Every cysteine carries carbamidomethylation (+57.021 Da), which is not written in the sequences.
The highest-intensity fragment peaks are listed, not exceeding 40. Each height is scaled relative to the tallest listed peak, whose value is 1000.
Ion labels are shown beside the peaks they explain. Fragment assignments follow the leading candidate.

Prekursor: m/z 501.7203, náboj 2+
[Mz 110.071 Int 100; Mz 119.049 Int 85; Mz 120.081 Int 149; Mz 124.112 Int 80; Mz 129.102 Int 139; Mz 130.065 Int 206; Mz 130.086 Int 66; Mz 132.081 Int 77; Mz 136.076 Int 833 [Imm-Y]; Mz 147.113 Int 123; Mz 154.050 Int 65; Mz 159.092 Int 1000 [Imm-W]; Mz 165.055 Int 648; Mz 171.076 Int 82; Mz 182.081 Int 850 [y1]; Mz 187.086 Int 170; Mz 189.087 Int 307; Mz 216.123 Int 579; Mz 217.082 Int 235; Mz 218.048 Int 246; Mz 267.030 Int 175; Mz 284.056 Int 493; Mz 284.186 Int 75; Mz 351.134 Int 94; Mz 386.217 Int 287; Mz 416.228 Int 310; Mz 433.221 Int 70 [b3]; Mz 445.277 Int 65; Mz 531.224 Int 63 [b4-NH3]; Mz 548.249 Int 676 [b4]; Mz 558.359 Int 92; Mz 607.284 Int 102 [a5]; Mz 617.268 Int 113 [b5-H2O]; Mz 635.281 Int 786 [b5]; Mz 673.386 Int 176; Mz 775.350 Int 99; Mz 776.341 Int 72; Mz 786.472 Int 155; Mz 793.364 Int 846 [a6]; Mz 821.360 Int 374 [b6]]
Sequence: RIM(diox)DSWY (probable)
Molecular formula: C44H63N11O14S | Calculated mass: 1001.4277 Da | Backbone bonds with an ion: 4 of 6 | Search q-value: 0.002 | Observed mass: 1001.426 Da

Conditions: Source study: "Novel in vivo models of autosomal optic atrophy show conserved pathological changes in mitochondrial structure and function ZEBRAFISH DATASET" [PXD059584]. organism=Danio rerio. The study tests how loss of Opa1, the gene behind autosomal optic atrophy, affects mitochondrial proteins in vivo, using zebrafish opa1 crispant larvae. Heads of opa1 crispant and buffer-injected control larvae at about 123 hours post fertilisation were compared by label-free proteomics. Sample conditions: material: larval heads. Digestion enzyme: trypsin. The measurements were made on Q Exactive. The peak lists were processed by MaxQuant, which moves fragments of known charge to their 1+ m/z.